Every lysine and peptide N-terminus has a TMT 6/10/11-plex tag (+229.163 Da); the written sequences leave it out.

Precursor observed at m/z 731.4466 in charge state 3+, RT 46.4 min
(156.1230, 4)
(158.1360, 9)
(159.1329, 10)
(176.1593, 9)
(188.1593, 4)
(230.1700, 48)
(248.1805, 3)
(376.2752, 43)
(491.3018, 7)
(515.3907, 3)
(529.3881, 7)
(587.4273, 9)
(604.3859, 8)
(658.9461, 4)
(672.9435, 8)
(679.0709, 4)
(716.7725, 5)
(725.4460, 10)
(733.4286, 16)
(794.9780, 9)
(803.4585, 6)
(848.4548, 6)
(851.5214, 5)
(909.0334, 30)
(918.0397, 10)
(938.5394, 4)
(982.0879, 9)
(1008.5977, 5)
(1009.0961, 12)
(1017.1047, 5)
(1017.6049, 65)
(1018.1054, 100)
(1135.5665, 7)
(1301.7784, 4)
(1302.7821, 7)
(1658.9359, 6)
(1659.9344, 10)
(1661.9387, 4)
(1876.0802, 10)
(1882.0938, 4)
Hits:
1) KLKGTEDELDK, probability 99%
Elemental formula: C86[13C]16H174N18[15N]4O29 | Monoisotopic mass: 2191.3235 Da | Error: -2.5 ppm | Matched intensity: 42% | Bond coverage: 7 of 10 | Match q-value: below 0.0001
Peaks accounted for: 376.2752: y1 | 491.3018: y2 | 604.3859: y3 | 733.4286: y4 | 848.4548: y5 | 1135.5665: y8 | 803.4585: y10(2+) | 587.4273: b1 | 529.3881: b3(2+) | 672.9435: b6(2+) | 794.9780: b8(2+) | 851.5214: b9(2+) | 909.0334: b10(2+) | 725.4460: precursor-H2O(3+) | 230.1700: tag ion

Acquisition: The sample comes from Equus caballus. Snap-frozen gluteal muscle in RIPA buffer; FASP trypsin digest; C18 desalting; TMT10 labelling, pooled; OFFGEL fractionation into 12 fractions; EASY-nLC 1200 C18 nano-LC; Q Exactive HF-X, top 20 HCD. Sample details: strain: Warmblood; material: gluteus medius muscle; mixed groups: myofibrillar myopathy and control horses in one TMT10 set; extract: RIPA buffer protein extract, tryptic peptides. Proteins were subjected to digestion with trypsin.